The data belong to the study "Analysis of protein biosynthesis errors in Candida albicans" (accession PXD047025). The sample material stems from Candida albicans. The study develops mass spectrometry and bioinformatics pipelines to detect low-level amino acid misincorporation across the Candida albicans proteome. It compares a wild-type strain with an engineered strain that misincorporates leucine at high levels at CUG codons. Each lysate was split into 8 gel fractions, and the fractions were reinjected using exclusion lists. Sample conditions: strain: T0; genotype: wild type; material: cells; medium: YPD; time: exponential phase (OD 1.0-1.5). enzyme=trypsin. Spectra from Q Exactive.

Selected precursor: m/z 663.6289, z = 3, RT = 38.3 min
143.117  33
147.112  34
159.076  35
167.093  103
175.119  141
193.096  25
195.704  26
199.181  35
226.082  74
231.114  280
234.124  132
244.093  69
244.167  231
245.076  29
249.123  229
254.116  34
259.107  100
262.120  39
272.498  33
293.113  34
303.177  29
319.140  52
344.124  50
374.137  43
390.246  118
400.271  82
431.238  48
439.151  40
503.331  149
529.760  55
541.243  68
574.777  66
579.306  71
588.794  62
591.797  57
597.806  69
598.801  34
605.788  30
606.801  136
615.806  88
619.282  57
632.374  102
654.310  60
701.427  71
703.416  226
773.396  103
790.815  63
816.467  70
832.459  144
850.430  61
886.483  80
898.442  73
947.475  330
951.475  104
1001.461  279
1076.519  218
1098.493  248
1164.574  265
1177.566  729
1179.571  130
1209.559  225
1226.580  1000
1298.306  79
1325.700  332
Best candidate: EFENYETEDEAELSKR (99%)
Monoisotopic mass: 1987.8647 Da
Precursor mass error: +0.1 ppm
Share of listed intensity explained: 31%
Backbone bonds with an ion: 9 of 15
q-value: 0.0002
Organism: Candida albicans
Neutral mass: 1987.865 Da
Stretches of unproven order: E1-E6, S14-K15
Ion assignments:
143.117  33 "n/a"
147.112  34 "n/a"
159.076  35 "n/a"
167.093  103 "n/a"
175.119  141 "y1"
193.096  25 "n/a"
195.704  26 "n/a"
199.181  35 "n/a"
226.082  74 "n/a"
231.114  280 "n/a"
234.124  132 "n/a"
244.093  69 "n/a"
244.167  231 "n/a"
245.076  29 "n/a"
249.123  229 "a2"
254.116  34 "n/a"
259.107  100 "b2-H2O"
262.120  39 "n/a"
272.498  33 "n/a"
293.113  34 "n/a"
303.177  29 "n/a"
319.140  52 "n/a"
344.124  50 "n/a"
374.137  43 "n/a"
390.246  118 "y3"
400.271  82 "n/a"
431.238  48 "n/a"
439.151  40 "n/a"
503.331  149 "y4"
529.760  55 "y9-H2O++"
541.243  68 "n/a"
574.777  66 "n/a"
579.306  71 "n/a"
588.794  62 "n/a"
591.797  57 "n/a"
597.806  69 "n/a"
598.801  34 "n/a"
605.788  30 "n/a"
606.801  136 "n/a"
615.806  88 "n/a"
619.282  57 "n/a"
632.374  102 "y5"
654.310  60 "n/a"
701.427  71 "n/a"
703.416  226 "y6"
773.396  103 "n/a"
790.815  63 "n/a"
816.467  70 "n/a"
832.459  144 "y7"
850.430  61 "n/a"
886.483  80 "n/a"
898.442  73 "n/a"
947.475  330 "y8"
951.475  104 "n/a"
1001.461  279 "n/a"
1076.519  218 "y9"
1098.493  248 "n/a"
1164.574  265 "n/a"
1177.566  729 "y10"
1179.571  130 "n/a"
1209.559  225 "n/a"
1226.580  1000 "n/a"
1298.306  79 "n/a"
1325.700  332 "n/a"